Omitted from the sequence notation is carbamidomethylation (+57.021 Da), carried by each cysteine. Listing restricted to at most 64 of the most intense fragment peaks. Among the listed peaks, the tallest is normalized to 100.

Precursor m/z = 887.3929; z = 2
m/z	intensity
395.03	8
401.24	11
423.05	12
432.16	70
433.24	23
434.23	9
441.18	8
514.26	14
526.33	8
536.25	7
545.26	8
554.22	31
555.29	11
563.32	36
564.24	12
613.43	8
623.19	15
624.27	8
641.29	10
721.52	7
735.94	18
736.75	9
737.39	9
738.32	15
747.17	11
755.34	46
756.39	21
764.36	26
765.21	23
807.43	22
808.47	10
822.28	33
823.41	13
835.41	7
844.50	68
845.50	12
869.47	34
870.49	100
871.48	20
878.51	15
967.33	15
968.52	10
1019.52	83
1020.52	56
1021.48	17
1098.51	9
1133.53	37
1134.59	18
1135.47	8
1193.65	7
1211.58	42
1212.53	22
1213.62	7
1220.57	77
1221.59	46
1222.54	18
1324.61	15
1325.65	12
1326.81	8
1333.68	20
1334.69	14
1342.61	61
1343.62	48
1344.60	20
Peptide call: MN(deam)GHLSNPDMIMPGMK [98%]
Modified residues: deamidation on N2
Formula: C73H120N20O23S4
Error: -0.3 ppm
Share of listed intensity explained: 71%
Source protein: Morphogenetic protein associated with SpoVID (HNR31_000388, A0A7W0BWN2)
Position in protein: 29-44
Taxon: Thermaerobacillus caldiproteolyticus
Neutral mass: 1772.771 Da
Residues whose order the peaks leave open: P8-D9, P13-K16
Ions assigned: 432.16 y4, 433.24 y4 iso1, 441.18 b4, 526.33 a5, 536.25 b5-H2O, 545.26 y5-H2O, 554.22 b5, 555.29 b5 iso1, 563.32 y5, 564.24 y5 iso1, 613.43 a6, 623.19 b6-H2O, 641.29 b6, 735.94 y13(2+), 737.39 b7-H2O, 738.32 b7-NH3, 755.34 b7, 756.39 b7 iso1, 764.36 y14(2+), 807.43 y7, 808.47 y7 iso1, 822.28 y15(2+), 835.41 b8-NH3, 878.51 parent-H2O(2+), 967.33 b9, 968.52 b9 iso1, 1019.52 y9, 1020.52 y9 iso1, 1098.51 b10, 1133.53 y10, 1134.59 y10 iso1, 1193.65 b11-H2O, 1211.58 b11, 1212.53 b11 iso1, 1220.57 y11, 1221.59 y11 iso1, 1324.61 b12-H2O, 1325.65 b12-H2O iso1, 1333.68 y12, 1334.69 y12 iso1, 1342.61 b12, 1343.62 b12 iso1

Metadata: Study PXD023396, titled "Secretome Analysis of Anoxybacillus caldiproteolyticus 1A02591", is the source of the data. The material is from Thermaerobacillus caldiproteolyticus. Experimental condition: strain: 1A02591; material: culture supernatant (secretome); medium: casein medium (0.3% casein, 0.2% yeast extract, artificial seawater, pH 7.5); time: 12 h growth at 55°C; extract: TCA/acetone precipitated proteins, trypsin digest; genome: JAEILW000000000. The digest was prepared with trypsin. The spectra come from LTQ Orbitrap Elite, and fragmentation was by CID. Fragment m/z values are accurate only to about 0.5.